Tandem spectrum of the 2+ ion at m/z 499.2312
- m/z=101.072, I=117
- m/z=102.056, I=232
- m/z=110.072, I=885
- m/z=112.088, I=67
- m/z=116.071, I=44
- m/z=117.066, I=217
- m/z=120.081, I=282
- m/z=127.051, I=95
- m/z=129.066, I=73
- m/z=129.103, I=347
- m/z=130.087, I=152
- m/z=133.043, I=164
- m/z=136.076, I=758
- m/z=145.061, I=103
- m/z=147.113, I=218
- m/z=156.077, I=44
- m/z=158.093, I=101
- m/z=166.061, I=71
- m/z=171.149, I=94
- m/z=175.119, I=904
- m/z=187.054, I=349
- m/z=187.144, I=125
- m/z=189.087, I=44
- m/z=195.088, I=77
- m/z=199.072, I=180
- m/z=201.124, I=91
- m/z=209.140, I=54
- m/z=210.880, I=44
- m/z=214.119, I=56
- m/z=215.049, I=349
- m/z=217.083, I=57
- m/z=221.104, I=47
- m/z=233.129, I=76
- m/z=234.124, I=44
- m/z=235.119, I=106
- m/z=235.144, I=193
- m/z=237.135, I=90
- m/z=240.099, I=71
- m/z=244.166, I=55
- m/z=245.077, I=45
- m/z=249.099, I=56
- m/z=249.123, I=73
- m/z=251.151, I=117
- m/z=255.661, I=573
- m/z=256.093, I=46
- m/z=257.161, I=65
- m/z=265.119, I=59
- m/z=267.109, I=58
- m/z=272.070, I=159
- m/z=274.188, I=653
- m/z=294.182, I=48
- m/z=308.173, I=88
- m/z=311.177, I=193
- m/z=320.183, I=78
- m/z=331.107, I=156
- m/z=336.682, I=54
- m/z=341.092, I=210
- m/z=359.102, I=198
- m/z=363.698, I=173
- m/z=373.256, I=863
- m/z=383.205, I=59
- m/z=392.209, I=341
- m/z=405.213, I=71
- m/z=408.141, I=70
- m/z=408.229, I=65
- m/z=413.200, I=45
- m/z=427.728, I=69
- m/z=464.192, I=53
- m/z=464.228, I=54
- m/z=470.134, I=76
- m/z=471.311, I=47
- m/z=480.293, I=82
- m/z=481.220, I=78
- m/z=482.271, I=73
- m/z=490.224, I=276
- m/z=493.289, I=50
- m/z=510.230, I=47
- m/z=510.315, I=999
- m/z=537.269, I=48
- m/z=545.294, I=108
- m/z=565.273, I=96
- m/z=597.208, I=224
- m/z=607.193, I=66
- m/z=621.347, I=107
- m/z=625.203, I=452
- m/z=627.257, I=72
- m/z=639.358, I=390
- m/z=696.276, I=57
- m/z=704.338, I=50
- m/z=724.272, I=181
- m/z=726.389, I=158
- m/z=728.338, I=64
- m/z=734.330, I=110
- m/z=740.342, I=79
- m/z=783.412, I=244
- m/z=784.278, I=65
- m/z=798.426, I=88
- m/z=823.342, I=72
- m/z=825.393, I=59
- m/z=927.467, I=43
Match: C(pyrocam)AGSEHVVR 0.90
PTMs: cyclised carbamidomethylation on C1 | Theoretical neutral mass: 996.4447 Da | Mass error: +3.1 ppm | Share of listed intensity explained: 68% | Bond coverage: 8 of 8 | From protein: Spectrin alpha chain, non-erythrocytic 1-like (LOC116308157, A0A6P8J9G7) | Stretches of unproven order: none
Peak annotations: int AG-CO (101.072), imm E (102.056), imm H (110.072), imm R-NH3 (112.088), int GS-CO (117.066), int GS-H2O (127.051), int AG (129.066), int GS (145.061), y1-NH3 (158.093), y1 (175.119), a2 (187.054), int SE-CO (189.087), int SE-H2O (199.072), int HV-CO (209.140), b2 (215.049), int SE (217.083), int HV (237.135), int EH-H2O (249.099), y4++ (255.661), y2-NH3 (257.161), int EH (267.109), b3 (272.070), y2 (274.188), y5-H2O++ (311.177), y5++ (320.183), a4 (331.107), b4-H2O (341.092), b4 (359.102), y6++ (363.698), y3 (373.256), y7-H2O++ (383.205), y7++ (392.209), y8++ (427.728), b5-H2O (470.134), precursor-H2O++ (490.224), y4-NH3 (493.289), y4 (510.315), a6 (597.208), b6-H2O (607.193), y5-H2O (621.347), b6 (625.203), y5 (639.358), a7 (696.276), b7 (724.272), y6 (726.389), y7 (783.412), b8 (823.342)

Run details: Derived from Actinia fragacea. Sample conditions: extract: SDT buffer protein extract, trypsin digest. Enzyme: trypsin. Instrument and fragmentation method: Q Exactive HF, HCD.